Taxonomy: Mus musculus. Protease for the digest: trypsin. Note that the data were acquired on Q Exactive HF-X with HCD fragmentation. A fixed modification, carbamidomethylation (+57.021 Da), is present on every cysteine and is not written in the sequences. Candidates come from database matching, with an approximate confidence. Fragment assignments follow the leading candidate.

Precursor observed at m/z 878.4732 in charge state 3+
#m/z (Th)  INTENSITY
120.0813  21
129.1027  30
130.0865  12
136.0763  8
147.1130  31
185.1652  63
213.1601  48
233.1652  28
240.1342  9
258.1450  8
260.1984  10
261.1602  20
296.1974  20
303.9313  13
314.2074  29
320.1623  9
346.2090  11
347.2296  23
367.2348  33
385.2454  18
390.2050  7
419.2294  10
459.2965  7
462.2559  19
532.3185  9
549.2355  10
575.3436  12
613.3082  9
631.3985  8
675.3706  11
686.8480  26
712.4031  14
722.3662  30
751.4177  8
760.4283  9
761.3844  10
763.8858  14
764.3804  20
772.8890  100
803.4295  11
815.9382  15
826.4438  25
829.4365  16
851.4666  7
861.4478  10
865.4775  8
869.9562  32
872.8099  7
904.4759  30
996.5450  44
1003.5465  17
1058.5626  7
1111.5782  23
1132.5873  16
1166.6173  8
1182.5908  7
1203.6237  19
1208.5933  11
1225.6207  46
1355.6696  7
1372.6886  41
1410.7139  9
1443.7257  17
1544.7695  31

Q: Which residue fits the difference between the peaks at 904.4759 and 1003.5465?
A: A residue mass of 99.0684, that of valine (V), matches the observed gap of 99.0706.

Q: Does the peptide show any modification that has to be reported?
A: No modification to report.

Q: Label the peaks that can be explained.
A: y(1) at 147.11, y(3) at 346.21, y(4) at 459.30, y(6) at 675.37, y(7) at 803.43, y(8) at 904.48, y(9) at 1003.55, y(10) at 1132.59, y(11) at 1203.62, y(19)++ at 1058.56, b(2) at 261.16, b(3) at 390.21, b(6) at 760.43, b(13)++ at 751.42, b(14)++ at 815.94, b(15)++ at 865.48, y(1)-H2O at 129.10, y(1)-NH3 at 130.09, y(2)-NH3 at 258.15, a(2) at 233.17, imm(F) at 120.08

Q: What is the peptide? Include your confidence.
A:
1. LFEKLESEKLNVAEVTQSEIAQK (99%)
Looks chimeric with: VITAFNDGLNHLDSLK/2 at m/z 878.96, with b(2) at 213.16, y(2) at 260.20, b(3) at 314.21, y(3) at 347.23, b(4) at 385.25, y(4) at 462.26, b(5) at 532.32, y(5) at 575.34, y(6) at 712.40, b(7) at 761.38, y(7) at 826.44, y(9) at 996.55, y(10) at 1111.58, b(11) at 1182.59, y(11) at 1225.62, y(12) at 1372.69, b(13) at 1410.71, y(13) at 1443.73, y(14) at 1544.77